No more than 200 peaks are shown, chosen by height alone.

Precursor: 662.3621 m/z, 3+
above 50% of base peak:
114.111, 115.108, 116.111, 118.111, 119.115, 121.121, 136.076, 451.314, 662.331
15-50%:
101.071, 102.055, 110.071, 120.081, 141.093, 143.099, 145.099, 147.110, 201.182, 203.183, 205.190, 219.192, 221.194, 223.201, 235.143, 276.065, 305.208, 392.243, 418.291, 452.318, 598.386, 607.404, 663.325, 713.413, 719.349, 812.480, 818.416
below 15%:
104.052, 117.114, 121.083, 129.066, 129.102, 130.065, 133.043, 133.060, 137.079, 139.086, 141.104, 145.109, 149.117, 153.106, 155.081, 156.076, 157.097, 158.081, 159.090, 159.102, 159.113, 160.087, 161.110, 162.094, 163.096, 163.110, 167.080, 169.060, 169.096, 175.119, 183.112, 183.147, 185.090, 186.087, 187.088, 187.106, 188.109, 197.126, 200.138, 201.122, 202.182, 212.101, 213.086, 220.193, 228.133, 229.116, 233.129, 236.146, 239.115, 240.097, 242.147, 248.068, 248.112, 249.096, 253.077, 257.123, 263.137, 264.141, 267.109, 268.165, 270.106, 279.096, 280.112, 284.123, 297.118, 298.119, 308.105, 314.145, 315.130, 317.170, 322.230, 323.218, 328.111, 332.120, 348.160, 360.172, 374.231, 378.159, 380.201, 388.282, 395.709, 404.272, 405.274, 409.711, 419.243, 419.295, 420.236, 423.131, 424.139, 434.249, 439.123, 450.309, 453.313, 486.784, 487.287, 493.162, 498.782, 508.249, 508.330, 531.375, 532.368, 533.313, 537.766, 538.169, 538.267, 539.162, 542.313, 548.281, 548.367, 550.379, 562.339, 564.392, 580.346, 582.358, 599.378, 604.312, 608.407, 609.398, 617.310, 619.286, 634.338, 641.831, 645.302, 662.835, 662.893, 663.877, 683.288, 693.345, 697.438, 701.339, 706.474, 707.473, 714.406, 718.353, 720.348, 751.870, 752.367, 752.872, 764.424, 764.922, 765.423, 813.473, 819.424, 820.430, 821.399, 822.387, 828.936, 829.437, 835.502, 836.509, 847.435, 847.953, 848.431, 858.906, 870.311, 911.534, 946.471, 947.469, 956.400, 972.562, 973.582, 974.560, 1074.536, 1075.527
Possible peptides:
  (itraq8)-SPDDVQQVVDFK(itraq8), high
Modified residues: an iTRAQ 8-plex tag on the N-terminus and an iTRAQ 8-plex tag on K12
Molecular formula: C74[13C]14H141N21[15N]2O28
Theoretical neutral mass: 1984.0727 Da
Error: -4.1 ppm
Protein match: Putative 27 kDa hemolymph protein-like (C7M84_002820, A0A3R7SWE2)
Position in protein: 36-47
Explained peaks: immonium Q (101.071), reporter (114.111), reporter (115.108), reporter (116.111), reporter (117.114), reporter (118.111), reporter (119.115), reporter (121.121), b1 (392.243), y1 (451.314), y1 iso1 (452.318), y2 (598.386), b4-H2O (701.339), y3 (713.413), b4 (719.349), b4 iso1 (720.348), y4 (812.480), b5 (818.416), b5 iso1 (819.424), b5 iso2 (820.430), b6 (946.471), b6 iso1 (947.469), b7 (1074.536)

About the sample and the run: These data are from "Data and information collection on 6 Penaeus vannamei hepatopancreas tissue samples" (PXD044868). The sample was prepared from Penaeus vannamei. Sample conditions: material: hepatopancreas; treatment: white spot syndrome virus infection; time: 12 h post infection. The proteins had been digested by trypsin. Acquisition instrument: Q Exactive HF.